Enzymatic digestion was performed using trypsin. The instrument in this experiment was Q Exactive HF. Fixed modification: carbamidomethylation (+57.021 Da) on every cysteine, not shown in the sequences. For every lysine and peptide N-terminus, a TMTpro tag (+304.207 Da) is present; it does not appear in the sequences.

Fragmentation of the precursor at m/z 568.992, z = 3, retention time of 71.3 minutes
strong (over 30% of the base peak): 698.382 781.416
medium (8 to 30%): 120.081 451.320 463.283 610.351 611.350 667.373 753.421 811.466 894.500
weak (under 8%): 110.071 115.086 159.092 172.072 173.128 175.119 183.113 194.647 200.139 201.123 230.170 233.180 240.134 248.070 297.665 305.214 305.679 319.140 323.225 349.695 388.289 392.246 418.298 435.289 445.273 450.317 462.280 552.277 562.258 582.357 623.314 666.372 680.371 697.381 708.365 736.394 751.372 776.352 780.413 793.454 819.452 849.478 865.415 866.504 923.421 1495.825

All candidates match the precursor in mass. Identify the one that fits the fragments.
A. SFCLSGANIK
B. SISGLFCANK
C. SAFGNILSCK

C, SAFGNILSCK.

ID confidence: 99%
Ion assignments: 120.081 [immonium F], 172.072 [internal-GN], 173.128 [internal-LS-CO], 183.113 [internal-LS-H2O], 201.123 [internal-LS], 248.070 [internal-SC], 297.665 [y2-NH3++], 305.214 [intact tag], 319.140 [internal-FGN], 349.695 [y3++], 392.246 [b1+], 435.289 [a2+], 445.273 [b2-H2O+], 451.320 [y1+], 463.283 [b2+], 582.357 [a3+], 610.351 [b3+], 611.350 [y2+], 667.373 [b4+], 680.371 [y3-H2O+], 698.382 [y3+], 753.421 [a5+], 781.416 [b5+], 793.454 [y4-H2O+], 811.466 [y4+], 866.504 [a6+], 894.500 [b6+]